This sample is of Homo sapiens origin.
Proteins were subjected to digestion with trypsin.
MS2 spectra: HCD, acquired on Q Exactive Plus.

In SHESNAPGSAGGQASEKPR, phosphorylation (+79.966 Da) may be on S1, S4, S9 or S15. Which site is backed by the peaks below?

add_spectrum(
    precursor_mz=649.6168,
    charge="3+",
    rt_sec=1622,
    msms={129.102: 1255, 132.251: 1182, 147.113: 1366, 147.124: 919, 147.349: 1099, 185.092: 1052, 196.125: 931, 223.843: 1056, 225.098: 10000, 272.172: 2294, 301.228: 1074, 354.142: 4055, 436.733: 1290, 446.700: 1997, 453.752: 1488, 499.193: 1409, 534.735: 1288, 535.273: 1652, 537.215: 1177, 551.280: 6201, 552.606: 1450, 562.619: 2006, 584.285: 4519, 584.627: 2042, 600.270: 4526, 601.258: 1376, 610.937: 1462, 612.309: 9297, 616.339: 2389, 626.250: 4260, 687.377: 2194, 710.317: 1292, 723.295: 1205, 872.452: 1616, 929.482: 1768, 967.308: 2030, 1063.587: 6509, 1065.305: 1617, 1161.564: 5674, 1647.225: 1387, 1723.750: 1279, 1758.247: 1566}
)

When tested against b6 at 626.250 and b7 at 723.295, the placement at S9 holds and the placement at S4 does not. Ion evidence (y5 at 616.339, y6 at 687.377 and y9 at 929.482) fits S9, not S15. The assignment to S9 agrees with b2 at 225.098, b3 at 354.142 and b6 at 626.250, while the assignment to S1 does not. The site turns out to be S9: SHESNAPGS[Phospho]AGGQASEKPR.

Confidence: almost certain
Assignments: 272.172 (y2), 616.339 (y5), 687.377 (y6), 872.452 (y8), 436.733 (y8++), 929.482 (y9), 225.098 (b2), 354.142 (b3), 626.250 (b6), 723.295 (b7), 535.273 (y11-H3PO4++), 612.309 (y13-H3PO4++), 537.215 (b5-H2O)